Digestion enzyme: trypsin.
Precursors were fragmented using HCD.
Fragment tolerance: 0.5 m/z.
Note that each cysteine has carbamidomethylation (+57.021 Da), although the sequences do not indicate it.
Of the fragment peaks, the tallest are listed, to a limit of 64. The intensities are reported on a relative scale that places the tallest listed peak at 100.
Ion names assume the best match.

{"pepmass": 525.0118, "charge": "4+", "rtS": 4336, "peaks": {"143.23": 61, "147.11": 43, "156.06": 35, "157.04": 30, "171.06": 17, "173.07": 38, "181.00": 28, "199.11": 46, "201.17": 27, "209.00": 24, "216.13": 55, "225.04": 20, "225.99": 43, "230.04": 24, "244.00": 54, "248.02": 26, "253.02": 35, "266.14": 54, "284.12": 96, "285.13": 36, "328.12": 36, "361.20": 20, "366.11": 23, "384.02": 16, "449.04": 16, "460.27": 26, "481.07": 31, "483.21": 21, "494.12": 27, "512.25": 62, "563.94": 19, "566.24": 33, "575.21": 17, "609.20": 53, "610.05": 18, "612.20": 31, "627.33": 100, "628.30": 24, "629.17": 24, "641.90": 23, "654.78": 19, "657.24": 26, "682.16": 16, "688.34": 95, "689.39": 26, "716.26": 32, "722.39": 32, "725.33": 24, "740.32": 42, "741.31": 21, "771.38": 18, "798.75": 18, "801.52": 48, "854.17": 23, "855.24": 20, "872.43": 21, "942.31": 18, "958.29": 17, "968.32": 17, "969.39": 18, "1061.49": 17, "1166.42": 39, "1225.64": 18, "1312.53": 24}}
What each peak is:
147.11 y1
284.12 y2
512.25 y4
627.33 y5
740.32 y6
1225.64 y10
1312.53 y11
657.24 y11^2
725.33 y12^2
798.75 y13^2
244.00 b2
872.43 b7
266.14 y2-H2O
216.13 a2
483.21 b4-H2O or y8-H2O^2
628.30 y5 M+1
741.31 y6 M+1
Best candidate: [Carbamyl]-LSQEFHSLEDKLDLDHK (moderate)
Neutral mass: 2096.018 Da